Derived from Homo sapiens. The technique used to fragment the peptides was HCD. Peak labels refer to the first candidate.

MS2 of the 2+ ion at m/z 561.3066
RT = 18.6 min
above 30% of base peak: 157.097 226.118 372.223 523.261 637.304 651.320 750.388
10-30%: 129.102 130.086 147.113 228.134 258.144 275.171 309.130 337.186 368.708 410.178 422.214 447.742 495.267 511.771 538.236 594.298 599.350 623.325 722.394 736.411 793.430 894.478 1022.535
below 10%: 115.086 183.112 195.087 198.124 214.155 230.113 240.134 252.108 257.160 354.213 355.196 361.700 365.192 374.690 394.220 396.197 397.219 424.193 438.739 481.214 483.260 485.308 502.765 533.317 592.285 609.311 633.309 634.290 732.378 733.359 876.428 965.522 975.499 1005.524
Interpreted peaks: 147.113 y1 +K | 275.171 y2 +Q | 372.223 y3 +P | 485.308 y4 +I | 599.350 y5 +N | 736.411 y6 +H | 368.708 y6²⁺ | 793.430 y7 +G | 397.219 y7²⁺ | 894.478 y8 +T | 447.742 y8²⁺ | 965.522 y9 +A | 483.260 y9²⁺ | 1022.535 y10 +G | 511.771 y10²⁺ | 157.097 b2 +VG | 228.134 b3 +A | 523.261 b6 +TGH | 637.304 b7 +N | 750.388 b8 +I | 975.499 b10 +PQ | 130.086 y1-NH3 | 257.160 y2-H2O | 258.144 y2-NH3 | 354.213 y3-H2O | 355.196 y3-NH3 | 438.739 y8-H2O²⁺ | 502.765 y10-H2O²⁺ | 732.378 b8-H2O | 733.359 b8-NH3 | 129.102 a2 | 495.267 a6 | 609.311 a7 | 722.394 a8 | 195.087 GH internal | 198.124 PQ-CO internal | 226.118 PQ internal | 230.113 GAT internal | 252.108 HN internal | 309.130 GHN internal | 365.192 HNI internal | 410.178 TGHN internal | 422.214 GHNI internal
Best hit: VGATGHNIPQK
Match probability: 99%
PTMs: none
Formula: C48H80N16O15
Precursor mass error: -0.2 ppm
Explained intensity: 79%
Bond coverage: 10 of 10
Source protein: Integrin alpha-IIb (ITGA2B, P08514)
Location: 522-532
Protein's organism: Homo sapiens
Measured neutral mass: 1120.599 Da
Stretches of unproven order: none